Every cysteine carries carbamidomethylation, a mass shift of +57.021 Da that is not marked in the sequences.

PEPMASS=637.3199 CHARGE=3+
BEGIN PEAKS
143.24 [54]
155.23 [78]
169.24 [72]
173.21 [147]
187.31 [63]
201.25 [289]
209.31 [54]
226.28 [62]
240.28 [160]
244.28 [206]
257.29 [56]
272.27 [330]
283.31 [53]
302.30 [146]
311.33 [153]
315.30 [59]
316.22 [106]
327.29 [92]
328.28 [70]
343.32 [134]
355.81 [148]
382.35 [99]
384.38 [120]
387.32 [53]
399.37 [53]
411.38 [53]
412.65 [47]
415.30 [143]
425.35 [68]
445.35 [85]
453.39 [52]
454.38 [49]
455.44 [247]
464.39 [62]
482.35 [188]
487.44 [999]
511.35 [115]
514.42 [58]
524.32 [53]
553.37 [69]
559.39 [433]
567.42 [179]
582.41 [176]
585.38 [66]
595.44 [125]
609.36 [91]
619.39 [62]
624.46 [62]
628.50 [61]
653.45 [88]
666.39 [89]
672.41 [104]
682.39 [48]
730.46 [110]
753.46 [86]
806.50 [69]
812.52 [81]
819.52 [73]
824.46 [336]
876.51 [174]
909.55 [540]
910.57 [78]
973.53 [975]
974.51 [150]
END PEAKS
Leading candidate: AEAAPAAAGGGIPGM[Oxidation]LPW[Dioxidation]PK
How sure: 0.90
Alternative assignments: none in contention
Theoretical neutral mass: 1908.9404 Da
Explained intensity: 57%
Bonds covered: 15 of 19
Order not shown by the fragments: A1-E2, P5-A6, P17-W18, P19-K20
Assigned peaks:
173.21,a2
201.25,b2
226.28,y2-H2O
244.28,y2
272.27,b3
315.30,a4
327.29,b8^2
343.32,b4
355.81,b9^2
384.38,b10^2
445.35,y3-NH3
487.44,y8^2
511.35,b6
559.39,y4
582.41,b7
653.45,b8
672.41,y5
806.50,b11-H2O
819.52,y6
824.46,b11
876.51,y7
973.53,y8
974.51,y8 iso1

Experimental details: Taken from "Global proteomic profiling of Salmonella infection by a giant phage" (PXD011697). Experimental condition: organism: Salmonella enterica serovar Typhimurium; material: cells; medium: M9CA medium with glucose. Proteolytic enzyme: trypsin. Spectra from Orbitrap Fusion Lumos. MS2 resolution: low (0.5 m/z tolerance).